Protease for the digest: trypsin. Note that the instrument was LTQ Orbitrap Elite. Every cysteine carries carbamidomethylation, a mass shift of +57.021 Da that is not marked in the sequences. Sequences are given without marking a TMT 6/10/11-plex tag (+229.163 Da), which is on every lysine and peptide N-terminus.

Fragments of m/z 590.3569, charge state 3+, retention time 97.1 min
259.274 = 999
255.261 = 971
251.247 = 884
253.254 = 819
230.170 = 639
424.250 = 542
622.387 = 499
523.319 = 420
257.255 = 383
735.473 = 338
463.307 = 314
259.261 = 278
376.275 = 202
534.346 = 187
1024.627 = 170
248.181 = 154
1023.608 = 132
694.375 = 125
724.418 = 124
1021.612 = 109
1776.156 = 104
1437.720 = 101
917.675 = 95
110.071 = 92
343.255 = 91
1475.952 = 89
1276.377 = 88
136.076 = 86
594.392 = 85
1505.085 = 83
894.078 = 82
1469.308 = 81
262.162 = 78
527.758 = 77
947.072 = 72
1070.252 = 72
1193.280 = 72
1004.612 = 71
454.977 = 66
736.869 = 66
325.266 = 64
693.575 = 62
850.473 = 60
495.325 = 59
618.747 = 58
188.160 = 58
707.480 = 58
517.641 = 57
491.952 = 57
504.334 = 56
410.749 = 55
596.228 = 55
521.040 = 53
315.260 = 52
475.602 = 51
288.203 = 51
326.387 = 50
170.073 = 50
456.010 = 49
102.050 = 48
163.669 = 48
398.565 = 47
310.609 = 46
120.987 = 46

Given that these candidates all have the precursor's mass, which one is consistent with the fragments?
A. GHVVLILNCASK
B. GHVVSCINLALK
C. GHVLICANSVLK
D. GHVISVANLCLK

Option A.

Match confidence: high, 99%
Ions assigned:
tag ion: 230.170
b2: 424.250
b4: 622.387
b3: 523.319
b5: 735.473
y2: 463.307
y1: 376.275
y3: 534.346
y4: 694.375
H immonium: 110.071
a4: 594.392
b3++: 262.162
a3: 495.325
a5: 707.480